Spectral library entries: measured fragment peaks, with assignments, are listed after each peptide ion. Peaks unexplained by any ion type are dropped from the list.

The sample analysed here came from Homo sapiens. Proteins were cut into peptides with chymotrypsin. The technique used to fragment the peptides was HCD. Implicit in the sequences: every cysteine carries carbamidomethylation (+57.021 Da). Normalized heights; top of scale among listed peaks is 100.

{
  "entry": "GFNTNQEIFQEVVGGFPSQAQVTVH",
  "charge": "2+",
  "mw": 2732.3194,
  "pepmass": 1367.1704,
  "x": [156.077,255.146,356.194,455.263,512.248,566.295,583.322,611.317,645.265,654.359,662.291,773.323,774.309,782.418,791.334,869.450,886.408,887.394,904.418,948.492,966.503,1034.464,1051.488,1113.572,1162.523,1170.593,1179.546,1227.615,1291.564,1308.588,1326.683,1390.638,1407.657,1425.751,1489.703,1506.726,1536.784,1554.795,1665.829,1682.854,1829.922,1943.007,1944.009],
  "ab": [17,5,15,8,7,5,10,13,8,13,8,6,19,5,11,4,6,21,14,5,100,10,8,15,5,25,6,92,7,8,46,6,9,22,5,5,4,16,11,8,23,5,7],
  "annotation": ["y1","y2","y3","y4","internal-PSQAQ","y5-NH3","y5","internal-PSQAQV","b6-NH3","y6","b6","b7-H2O","b7-NH3","y7","b7","y8","b8-H2O","b8-NH3","b8","y9-H2O","y9","b9-NH3","b9","y10","b10-NH3","y11","b10","y12","b11-NH3","b11","y13","b12-NH3","b12","y14","b13-NH3","b13","y15-H2O","y15","y16-NH3","y16","y17","y18","y18 isotope"]
}
Est. probability: 0.99

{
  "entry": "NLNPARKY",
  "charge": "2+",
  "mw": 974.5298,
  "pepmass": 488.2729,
  "x": [136.077,182.082,200.141,210.125,211.109,228.136,283.142,317.690,324.169,325.153,325.201,342.180,366.198,374.711,431.253,439.244,453.297,479.762,537.318,617.345,634.371,731.388,748.415],
  "ab": [4,3,100,2,10,55,2,14,3,5,3,11,5,14,4,2,7,4,3,2,64,8,44],
  "annotation": ["imm. Y","y1","a2","b2-H2O","b2-NH3","b2","internal-NPA","y5++","b3-H2O","b3-NH3","internal-PAR","b3","y6-NH3++","y6++","y7++","internal-NPAR","internal-PARK","precursor-NH3++","y4","y5-NH3","y5","y6-NH3","y6"]
}
Est. probability: 0.99

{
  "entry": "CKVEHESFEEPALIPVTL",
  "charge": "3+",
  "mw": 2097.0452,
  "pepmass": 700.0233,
  "x": [169.098,169.134,197.129,201.124,215.140,233.150,280.166,282.182,298.177,314.208,332.219,395.267,411.262,429.272,542.356,573.750,638.271,654.305,686.798,713.311,722.316,769.853,778.859,783.347,826.395,835.401,870.380,883.927,1017.448,1146.491,1258.516,1275.534,1443.624,1556.708,1669.791],
  "ab": [10,31,39,9,9,65,10,15,34,3,3,5,16,61,3,5,26,3,19,10,94,14,100,4,7,48,3,3,5,10,3,28,7,11,7],
  "annotation": ["internal-PA","internal-PV-CO","internal-PV","internal-VT","y2-H2O","y2","internal-PVT-H2O","internal-PAL","internal-PVT","y3-H2O","y3","internal-PALI","y4-H2O","y4","y5","b9++","b10++","b5","b11++","b12-H2O++","b12++","b13-H2O++","b13++","b6","b14-H2O++","b14++","b7","b15++","b8","b9","b10-NH3","b10","b12","b13","b14"]
}
Est. probability: 0.99

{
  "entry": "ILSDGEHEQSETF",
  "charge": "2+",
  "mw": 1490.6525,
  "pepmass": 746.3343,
  "x": [166.087,199.181,201.124,217.083,227.176,249.124,267.135,314.209,318.131,752.360,877.372,881.403,1009.462,1063.437,1078.484,1096.495,1178.464,1207.527,1225.538,1247.486,1265.496,1308.575,1326.586,1378.580],
  "ab": [41,100,7,5,48,11,66,7,7,9,7,14,25,8,8,14,7,19,38,17,50,7,7,7],
  "annotation": ["y1","a2","internal-LS","internal-SE","b2","y2-H2O","y2","b3","internal-SET","b7","y7","b8","b9","y9","b10-H2O","b10","y10","b11-H2O","b11","y11-H2O","y11","b12-H2O","b12","y12"]
}
Est. probability: 0.99

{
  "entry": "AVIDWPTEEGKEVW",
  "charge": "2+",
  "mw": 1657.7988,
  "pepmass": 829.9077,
  "x": [143.118,159.092,171.113,201.124,205.098,229.119,274.119,284.198,302.115,304.167,328.188,399.225,414.236,415.199,457.195,537.761,557.310,585.305,618.327,630.800,642.311,747.369,876.412,977.460,1056.502,1074.513,1260.592,1355.652,1375.620,1454.719,1488.703],
  "ab": [25,27,42,5,26,9,4,10,6,7,4,34,4,7,7,9,16,17,10,9,19,7,5,8,19,100,16,11,13,8,4],
  "annotation": ["a2","imm. W","b2","internal-ID-CO","y1","internal-ID","internal-DW-CO","b3","internal-DW","y2","internal-VID","b4","internal-GKEV","y3-H2O","internal-PTEE","y9++","a5","b5","y5","y10++","internal-PTEEGK","y6","y7","y8","y9-H2O","y9","y10","b12","y11","b13","y12"]
}
Est. probability: 0.99